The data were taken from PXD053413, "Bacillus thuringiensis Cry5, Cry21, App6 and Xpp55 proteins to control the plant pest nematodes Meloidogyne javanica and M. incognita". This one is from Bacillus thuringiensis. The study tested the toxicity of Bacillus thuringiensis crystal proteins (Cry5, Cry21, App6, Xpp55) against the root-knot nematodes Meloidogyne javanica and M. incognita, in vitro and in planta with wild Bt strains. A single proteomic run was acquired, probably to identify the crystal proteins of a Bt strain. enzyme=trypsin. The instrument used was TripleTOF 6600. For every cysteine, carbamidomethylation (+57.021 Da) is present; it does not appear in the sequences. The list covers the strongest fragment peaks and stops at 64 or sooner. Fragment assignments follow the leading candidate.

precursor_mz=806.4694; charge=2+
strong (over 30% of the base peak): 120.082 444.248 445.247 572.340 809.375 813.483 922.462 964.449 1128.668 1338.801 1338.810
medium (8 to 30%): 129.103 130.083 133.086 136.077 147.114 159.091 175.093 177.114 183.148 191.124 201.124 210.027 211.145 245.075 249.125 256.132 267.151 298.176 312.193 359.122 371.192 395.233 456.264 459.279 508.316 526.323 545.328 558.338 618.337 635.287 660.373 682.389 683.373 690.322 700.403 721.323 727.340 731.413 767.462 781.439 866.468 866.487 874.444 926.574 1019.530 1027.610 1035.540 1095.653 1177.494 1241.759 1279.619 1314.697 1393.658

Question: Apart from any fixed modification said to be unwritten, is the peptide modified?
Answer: No, there is none to report.

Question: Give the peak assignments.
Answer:
  129.103 y1-H2O+
  147.114 y1+
  256.132 b3-H2O+
  312.193 internal-PIT
  371.192 b4+
  526.323 internal-PITTI
  572.340 y5+
  682.389 y6-H2O+
  683.373 y6-NH3+
  700.403 y6+
  781.439 b8-H2O+
  813.483 y7+
  926.574 y8+
  1027.610 y9+
  1128.668 y10+
  1241.759 y11+
  1338.801 y12+

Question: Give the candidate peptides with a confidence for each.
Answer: SSVPITTILQPVQTK (confidence 0.99)

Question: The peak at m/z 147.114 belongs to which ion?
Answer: For m/z 147.114, the assignment is y1+: the last residue (K), charge 1+.